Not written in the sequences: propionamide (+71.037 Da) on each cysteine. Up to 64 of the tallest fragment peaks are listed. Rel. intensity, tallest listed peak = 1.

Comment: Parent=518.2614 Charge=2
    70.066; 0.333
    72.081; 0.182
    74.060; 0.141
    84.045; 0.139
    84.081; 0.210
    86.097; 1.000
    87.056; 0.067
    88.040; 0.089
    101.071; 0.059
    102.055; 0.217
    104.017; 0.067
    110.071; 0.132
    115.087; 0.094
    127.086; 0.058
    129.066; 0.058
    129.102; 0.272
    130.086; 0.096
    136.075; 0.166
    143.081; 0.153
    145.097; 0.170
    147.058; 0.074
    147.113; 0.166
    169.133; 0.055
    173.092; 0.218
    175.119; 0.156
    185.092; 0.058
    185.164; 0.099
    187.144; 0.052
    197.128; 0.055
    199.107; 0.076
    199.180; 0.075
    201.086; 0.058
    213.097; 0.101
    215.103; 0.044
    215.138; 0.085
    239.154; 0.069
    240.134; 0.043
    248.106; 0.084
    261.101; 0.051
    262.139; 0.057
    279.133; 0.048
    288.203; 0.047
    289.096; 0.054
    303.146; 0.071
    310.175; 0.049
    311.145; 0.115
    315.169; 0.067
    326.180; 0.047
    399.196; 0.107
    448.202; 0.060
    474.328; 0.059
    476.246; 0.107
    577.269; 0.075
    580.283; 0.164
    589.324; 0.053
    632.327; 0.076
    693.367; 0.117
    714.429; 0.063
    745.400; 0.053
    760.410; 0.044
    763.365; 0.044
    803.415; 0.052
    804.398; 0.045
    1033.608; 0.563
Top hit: TCLDNLASK (90%)
PTMs: only the fixed ones
Molecular formula: C42H74N12O16S
Mass error: +1.5 ppm
Protein: Ras GTPase-activating-like protein IQGAP1 (IQGAP1, P46940)
Location: 1533-1541
Observed mass: 1034.508 Da
Labelled peaks: [(86.097, "Imm-L/I"), (129.102, "y1-H2O"), (84.081, "Imm-K-NH3"), (147.113, "y1"), (74.060, "a1"), (130.086, "y1-NH3"), (88.040, "Imm-D"), (248.106, "a2"), (87.056, "Imm-N"), (315.169, "y6-H2O++"), (760.410, "y7")]

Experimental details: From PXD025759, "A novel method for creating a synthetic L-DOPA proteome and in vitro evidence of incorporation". Species of origin: Homo sapiens. Proof-of-concept study creating L-DOPA-containing peptides by enzymatic tyrosinase conversion of a whole-proteome digest, to support detection of L-DOPA misincorporation into proteins. A pooled digest of untreated SH-SY5Y neuroblastoma cells was analysed unconverted and after tyrosinase conversion at three enzyme-to-peptide ratios. Sample details: strain: SH-SY5Y; material: cell lysate tryptic digest (pooled, untreated cells); treatment: none (unconverted control digest); dose: none. For digestion, trypsin was used. Mass spectrometer used: Q Exactive.